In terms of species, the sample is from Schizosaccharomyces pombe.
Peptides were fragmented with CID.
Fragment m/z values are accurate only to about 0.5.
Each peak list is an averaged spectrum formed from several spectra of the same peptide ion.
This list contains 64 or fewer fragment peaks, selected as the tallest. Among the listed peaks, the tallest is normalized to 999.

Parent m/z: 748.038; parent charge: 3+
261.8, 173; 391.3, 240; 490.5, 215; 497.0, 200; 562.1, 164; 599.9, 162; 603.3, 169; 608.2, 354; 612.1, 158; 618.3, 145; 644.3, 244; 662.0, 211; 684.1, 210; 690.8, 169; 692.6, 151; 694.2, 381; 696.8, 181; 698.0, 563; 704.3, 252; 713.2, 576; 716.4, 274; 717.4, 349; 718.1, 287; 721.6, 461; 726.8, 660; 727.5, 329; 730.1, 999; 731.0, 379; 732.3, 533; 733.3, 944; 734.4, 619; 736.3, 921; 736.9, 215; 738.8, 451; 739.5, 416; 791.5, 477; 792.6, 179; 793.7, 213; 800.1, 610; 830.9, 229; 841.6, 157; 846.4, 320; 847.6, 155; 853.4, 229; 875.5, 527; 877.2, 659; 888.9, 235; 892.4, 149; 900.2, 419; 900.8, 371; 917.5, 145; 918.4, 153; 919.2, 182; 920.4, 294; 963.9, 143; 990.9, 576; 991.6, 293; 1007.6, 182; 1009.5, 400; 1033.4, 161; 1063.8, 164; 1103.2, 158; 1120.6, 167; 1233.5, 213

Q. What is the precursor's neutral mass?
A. 2241.092 Da; that is (m/z − 1.00728) times 3.

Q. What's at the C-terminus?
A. R, arginine.

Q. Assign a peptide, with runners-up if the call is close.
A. {"NDTLSLFQNSLYLNEVESR": "firm, 99%"}

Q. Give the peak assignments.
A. y6 = 733.3; y12++ = 726.8; b15++ = 877.2; y13++ = 800.1; b17++ = 990.9; b7 = 791.5; y15++ = 900.2; y8 = 1009.5; y7 = 846.4; y6-NH3 = 716.4; b6 = 644.3; y3 = 391.3; y4 = 490.5; b11 = 1233.5; b7 M+1 = 792.6; b10 = 1120.6; y9++ = 562.1; b9 = 1033.4; y7 M+1 = 847.6; b16-H2O++ = 917.5

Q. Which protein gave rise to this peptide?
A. Putative coatomer subunit alpha (SPBPJ4664.04, Q96WV5), residues 734 to 752.